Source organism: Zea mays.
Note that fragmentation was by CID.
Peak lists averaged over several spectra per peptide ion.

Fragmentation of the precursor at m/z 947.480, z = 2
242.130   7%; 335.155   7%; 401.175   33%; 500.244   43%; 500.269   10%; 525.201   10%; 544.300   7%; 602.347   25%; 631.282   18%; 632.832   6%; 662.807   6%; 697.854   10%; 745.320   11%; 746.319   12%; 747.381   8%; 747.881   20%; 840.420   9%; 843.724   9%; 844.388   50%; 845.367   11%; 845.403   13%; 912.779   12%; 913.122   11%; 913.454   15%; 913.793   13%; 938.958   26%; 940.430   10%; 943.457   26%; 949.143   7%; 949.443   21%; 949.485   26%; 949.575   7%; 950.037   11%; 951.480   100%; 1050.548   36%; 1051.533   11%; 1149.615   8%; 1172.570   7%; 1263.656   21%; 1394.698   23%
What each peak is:
602.347 y6
951.480 y9 +PHD
1050.548 y10 +V
1149.615 y11 +V
1263.656 y12 +N
1394.698 y13 +M
697.854 y13++
747.381 y14++ +V
840.420 y15++ +W
401.175 b3 +DVW
500.244 b4 +V
631.282 b5 +M
745.320 b6 +N
844.388 b7 +V
943.457 b8 +V
938.958 precursor-NH3++
845.403 b7 iso1
1051.533 y10 iso1
ID: DVWVMNVVPHDGPSTLK
Confidence in the match: 0.99
Alternatives: none close
Monoisotopic mass: 1892.9455 Da; Matched intensity: 66%; Order not fixed by the main ion series: D1-V2, P9-D11, G12-K17